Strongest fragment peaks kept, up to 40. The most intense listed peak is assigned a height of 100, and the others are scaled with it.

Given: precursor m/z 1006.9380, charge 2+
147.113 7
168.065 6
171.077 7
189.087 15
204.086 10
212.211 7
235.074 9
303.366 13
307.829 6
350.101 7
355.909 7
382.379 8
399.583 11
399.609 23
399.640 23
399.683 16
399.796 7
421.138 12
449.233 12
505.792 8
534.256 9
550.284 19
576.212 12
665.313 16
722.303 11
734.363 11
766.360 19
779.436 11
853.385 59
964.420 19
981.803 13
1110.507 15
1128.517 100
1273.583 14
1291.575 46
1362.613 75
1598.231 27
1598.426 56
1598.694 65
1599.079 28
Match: STLDSM(ox)AYFQSTDTSNTK
Estimated confidence: 0.99
Molecular formula: C83H129N21O35S; Backbone bonds with an ion: 10 of 17; Protein: GMP synthase (glutamine-hydrolyzing) (G4M0Y0); Position in protein: 329-346; Organism: Schistosoma mansoni; Observed mass: 2011.861 Da; Residues the ladder does not order: S1-T2, L3-M6, F9-Q10, S15-T17
Peak identities:
ion	m/z
y(1)	147.113
b(2)-H2O	171.077
b(2)	189.087
int(SM(ox))	235.074
int(DSM(ox))	350.101
int(DSM(ox)A)	421.138
y(4)	449.233
y(5)	550.284
y(6)	665.313
b(7)	722.303
y(7)	766.360
y(8)	853.385
y(9)-NH3	964.420
y(10)-H2O	1110.507
y(10)	1128.517
y(11)-H2O	1273.583
y(11)	1291.575
y(12)	1362.613

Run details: The sample was sourced from Schistosoma mansoni. The sample: material: esophageal fragment of adult worm; time: adult, 45 days after mouse infection. Proteolysis: trypsin. Instrument | Q Exactive HF.